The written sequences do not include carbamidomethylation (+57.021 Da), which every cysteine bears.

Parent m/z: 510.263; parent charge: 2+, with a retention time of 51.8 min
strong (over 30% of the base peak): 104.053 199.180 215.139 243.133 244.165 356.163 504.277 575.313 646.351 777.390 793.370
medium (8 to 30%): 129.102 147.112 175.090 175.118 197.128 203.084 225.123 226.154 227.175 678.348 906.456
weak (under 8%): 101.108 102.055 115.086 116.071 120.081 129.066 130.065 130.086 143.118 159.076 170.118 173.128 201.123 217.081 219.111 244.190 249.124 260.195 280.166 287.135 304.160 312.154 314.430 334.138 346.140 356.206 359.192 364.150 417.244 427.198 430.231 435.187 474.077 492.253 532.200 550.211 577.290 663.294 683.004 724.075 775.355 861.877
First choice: ELMAASLER - 0.99
Chemical formula: C42H74N12O15S
Calculated mass: 1018.5117 Da
Source protein: Caprin-1 dimerization domain-containing protein (AXG93_3472s1110, A0A176WQA0)
Residues whose order the peaks leave open: E1-L2
Labelled peaks:
102.055: a1+
104.053: Imm-M
159.076: int(AS)
173.128: int(SL-CO)
175.090: int(MA-CO)
175.118: y1+
201.123: int(SL)
203.084: int(MA)
215.139: a2+
225.123: b2-H2O+
243.133: b2+
287.135: y2-NH3+
304.160: y2+
356.163: b3-H2O+
417.244: y3+
427.198: b4-H2O+
504.277: y4+
575.313: y5+
646.351: y6+
777.390: y7+
Likely co-fragmented peptide: IIDTFADPK (2+), giving y1+ 147.112, b2+ 227.175, y2+ 244.165, y3+ 359.192, y4+ 430.231, y6+ 678.348, y7+ 793.370, y8+ 906.456

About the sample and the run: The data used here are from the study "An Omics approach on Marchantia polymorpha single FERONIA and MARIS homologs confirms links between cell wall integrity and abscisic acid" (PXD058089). The sample under study is from Marchantia polymorpha. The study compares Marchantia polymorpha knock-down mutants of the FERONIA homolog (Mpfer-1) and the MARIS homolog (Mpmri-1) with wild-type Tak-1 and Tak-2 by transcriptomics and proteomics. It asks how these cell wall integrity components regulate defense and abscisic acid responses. Sample conditions: run type: fraction series; material: thallus with rhizoids; pooled conditions: Tak-1, Tak-2, Mpfer-1, Mpmri-1; extract: strong cation exchange fractionation; fraction: SCX fraction 5. Digestion was done with trypsin. Peptides were fragmented with HCD and the spectra were recorded on Q Exactive Plus.